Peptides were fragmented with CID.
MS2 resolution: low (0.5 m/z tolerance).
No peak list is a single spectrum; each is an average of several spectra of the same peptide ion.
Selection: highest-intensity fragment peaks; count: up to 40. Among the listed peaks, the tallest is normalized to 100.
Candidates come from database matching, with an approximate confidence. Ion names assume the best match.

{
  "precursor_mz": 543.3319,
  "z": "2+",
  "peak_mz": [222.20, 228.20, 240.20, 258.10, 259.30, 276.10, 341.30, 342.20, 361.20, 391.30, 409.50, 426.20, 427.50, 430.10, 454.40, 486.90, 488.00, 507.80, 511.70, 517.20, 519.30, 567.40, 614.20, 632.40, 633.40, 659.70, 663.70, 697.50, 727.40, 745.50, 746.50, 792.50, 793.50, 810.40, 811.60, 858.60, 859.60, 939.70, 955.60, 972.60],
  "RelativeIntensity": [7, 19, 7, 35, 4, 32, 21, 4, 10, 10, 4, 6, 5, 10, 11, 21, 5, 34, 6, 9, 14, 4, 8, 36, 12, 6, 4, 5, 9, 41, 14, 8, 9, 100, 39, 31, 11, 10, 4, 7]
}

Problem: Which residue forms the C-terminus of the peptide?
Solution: K, lysine.

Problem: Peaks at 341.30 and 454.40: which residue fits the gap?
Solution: Observed 113.10, residue mass 113.08, matched to leucine or isoleucine (L/I).

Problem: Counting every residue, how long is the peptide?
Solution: 9 amino acid residues.

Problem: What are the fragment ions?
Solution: 228.20: b2; 276.10: y2; 341.30: b3; 391.30: y3; 430.10: y7^2+; 454.40: b4; 486.90: y8^2+; 519.30: y4; 567.40: b5; 632.40: y5; 633.40: y5 isotope; 727.40: y6-H2O; 745.50: y6; 746.50: y6 isotope; 792.50: b7-H2O; 793.50: b7-NH3; 858.60: y7; 859.60: y7 isotope; 939.70: b8; 955.60: y8-NH3; 972.60: y8

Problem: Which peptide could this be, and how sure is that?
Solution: {"INLILKDEK": 0.99}

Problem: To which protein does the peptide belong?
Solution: Nucleoid occlusion factor SlmA (slmA, P0C093), residues 74 to 82.